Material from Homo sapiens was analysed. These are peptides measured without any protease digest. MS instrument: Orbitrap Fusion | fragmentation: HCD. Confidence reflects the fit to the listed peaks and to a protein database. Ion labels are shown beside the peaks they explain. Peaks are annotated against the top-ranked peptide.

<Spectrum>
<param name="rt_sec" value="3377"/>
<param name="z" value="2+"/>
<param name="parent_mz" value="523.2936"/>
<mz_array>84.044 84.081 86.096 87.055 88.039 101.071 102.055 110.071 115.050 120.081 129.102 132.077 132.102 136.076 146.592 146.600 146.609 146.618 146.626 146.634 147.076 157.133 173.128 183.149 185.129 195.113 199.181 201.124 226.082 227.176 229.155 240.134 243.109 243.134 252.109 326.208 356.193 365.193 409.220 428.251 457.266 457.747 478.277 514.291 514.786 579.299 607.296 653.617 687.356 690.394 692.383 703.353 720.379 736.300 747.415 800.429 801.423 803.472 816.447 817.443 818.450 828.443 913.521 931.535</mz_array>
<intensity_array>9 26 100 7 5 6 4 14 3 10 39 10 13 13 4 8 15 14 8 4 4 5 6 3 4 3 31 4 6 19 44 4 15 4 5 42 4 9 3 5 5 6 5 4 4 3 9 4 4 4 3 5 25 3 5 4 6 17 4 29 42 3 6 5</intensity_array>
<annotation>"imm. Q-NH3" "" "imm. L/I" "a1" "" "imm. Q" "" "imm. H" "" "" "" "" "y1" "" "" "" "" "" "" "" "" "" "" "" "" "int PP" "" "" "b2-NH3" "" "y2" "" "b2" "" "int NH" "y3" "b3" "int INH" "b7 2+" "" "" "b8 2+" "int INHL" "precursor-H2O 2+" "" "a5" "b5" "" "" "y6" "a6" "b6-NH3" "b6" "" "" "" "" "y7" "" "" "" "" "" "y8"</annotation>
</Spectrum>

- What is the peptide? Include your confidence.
  NQINHLPPL
Assignment confidence: confident, 99%

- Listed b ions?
  b2, b3, b5, b6, b7 and b8.